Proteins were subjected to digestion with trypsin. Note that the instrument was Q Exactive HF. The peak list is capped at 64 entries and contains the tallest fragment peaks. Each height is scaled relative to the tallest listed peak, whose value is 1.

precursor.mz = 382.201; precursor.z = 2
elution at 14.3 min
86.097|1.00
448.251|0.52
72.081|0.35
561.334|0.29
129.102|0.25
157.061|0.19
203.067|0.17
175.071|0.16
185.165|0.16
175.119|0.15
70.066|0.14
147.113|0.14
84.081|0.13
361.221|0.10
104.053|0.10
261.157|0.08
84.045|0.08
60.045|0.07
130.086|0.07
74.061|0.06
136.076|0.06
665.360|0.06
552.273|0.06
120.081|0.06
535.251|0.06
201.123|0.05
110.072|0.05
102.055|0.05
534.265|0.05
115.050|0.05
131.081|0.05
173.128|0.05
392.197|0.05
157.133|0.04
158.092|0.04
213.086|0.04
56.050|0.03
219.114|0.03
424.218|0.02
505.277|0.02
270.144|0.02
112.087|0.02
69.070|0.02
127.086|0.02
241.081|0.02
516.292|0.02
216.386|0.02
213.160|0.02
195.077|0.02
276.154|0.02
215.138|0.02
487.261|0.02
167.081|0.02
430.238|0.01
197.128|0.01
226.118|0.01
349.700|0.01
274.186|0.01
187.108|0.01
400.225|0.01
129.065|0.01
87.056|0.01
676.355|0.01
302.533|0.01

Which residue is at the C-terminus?
R, arginine.

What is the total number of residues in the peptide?
It has 7 residues.

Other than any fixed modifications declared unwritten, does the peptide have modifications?
No reportable modification.

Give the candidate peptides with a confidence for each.
SDISSVR (prob. 95%)

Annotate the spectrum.
a1 60.05 | immonium V 72.08 | immonium L/I 86.10 | immonium R-NH3 112.09 | y1-NH3 158.09 | internal-IS-CO 173.13 | a2 175.07 | y1 175.12 | internal-SV 187.11 | internal-IS 201.12 | b2 203.07 | y2 274.19 | y3 361.22 | y4-H2O 430.24 | y4 448.25 | y5 561.33 | y6 676.36

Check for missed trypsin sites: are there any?
There are none.

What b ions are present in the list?
b2.